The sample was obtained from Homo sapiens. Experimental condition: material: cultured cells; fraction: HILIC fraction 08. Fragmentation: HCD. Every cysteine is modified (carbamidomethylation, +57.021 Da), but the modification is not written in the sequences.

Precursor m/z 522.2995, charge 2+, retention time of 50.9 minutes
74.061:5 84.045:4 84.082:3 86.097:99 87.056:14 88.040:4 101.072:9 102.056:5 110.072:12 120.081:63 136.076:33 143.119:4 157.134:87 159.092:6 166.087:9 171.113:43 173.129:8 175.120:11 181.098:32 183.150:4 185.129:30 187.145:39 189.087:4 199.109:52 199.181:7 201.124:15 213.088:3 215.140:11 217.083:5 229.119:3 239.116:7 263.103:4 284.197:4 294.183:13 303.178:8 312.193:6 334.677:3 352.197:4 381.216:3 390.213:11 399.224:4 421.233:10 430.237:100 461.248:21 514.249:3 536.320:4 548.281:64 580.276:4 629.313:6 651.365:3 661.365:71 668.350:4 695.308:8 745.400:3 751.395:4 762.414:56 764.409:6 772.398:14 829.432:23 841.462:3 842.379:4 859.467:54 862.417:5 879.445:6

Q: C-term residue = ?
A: Arginine, symbol R.

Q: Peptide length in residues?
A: Length: 11 residues.

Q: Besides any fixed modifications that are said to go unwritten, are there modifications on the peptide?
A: No, none to report.

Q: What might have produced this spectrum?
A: ALPTLSASGAR (near certain)

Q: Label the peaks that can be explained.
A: 74.061: imm. T; 86.097: imm. L/I; 157.134: a(2); 171.113: internal PT-CO; 173.129: internal LS-CO; 175.120: y(1); 181.098: internal PT-H2O; 185.129: b(2); 187.145: internal TL-CO; 199.109: internal PT; 201.124: internal LS; 215.140: internal TL; 294.183: internal LPT-H2O; 303.178: y(3); 312.193: internal LPT; 390.213: y(4); 399.224: internal PTLS; 421.233: y(9)-H2O^2+; 430.237: y(9)^2+; 461.248: y(5); 548.281: y(6); 661.365: y(7); 762.414: y(8); 841.462: y(9)-H2O; 859.467: y(9)

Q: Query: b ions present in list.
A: b2.